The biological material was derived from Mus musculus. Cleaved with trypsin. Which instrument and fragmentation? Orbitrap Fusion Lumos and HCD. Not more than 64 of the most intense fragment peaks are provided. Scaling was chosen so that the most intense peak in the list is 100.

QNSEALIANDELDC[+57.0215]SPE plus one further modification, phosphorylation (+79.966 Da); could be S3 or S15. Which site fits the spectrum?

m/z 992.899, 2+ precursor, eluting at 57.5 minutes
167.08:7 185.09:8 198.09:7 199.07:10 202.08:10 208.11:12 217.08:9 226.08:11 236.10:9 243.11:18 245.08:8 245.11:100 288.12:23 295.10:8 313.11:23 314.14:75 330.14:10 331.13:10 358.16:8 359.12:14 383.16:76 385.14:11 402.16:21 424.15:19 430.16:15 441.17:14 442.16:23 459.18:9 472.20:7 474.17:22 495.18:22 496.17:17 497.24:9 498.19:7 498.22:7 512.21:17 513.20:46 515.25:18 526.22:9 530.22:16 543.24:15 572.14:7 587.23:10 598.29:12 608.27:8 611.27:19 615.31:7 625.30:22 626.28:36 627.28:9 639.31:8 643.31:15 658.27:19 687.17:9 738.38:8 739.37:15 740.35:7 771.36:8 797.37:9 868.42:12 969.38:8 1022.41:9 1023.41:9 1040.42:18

The modification is located at S15, i.e. QNSEALIANDELDC[+57.0215]S[+79.9663]PE. The signal assigned to b3 at 330.14, b5 at 530.22 and b6 at 643.31 is compatible with S15 and not with S3.

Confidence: secure
Marked peaks: internal SE-H2O (199.07); internal NS (202.08); internal SE (217.08); b2-NH3 (226.08); b2 (243.11); internal DE (245.08); y2 (245.11); internal SEA (288.12); b3-NH3 (313.11); y3-H3PO4 (314.14); b3 (330.14); internal NSE (331.13); internal DEL (358.16); internal NDE (359.12); internal NSEA (402.16); internal ANDE (430.16); b4-H2O (441.17); b4-NH3 (442.16); b4 (459.18); internal NDEL (472.20); y4-H3PO4 (474.17); b5-H2O (512.21); b5-NH3 (513.20); b5 (530.22); y4 (572.14); a6 (615.31); b6-H2O (625.30); b6-NH3 (626.28); b6 (643.31); y5 (687.17); b7-H2O (738.38); b7-NH3 (739.37)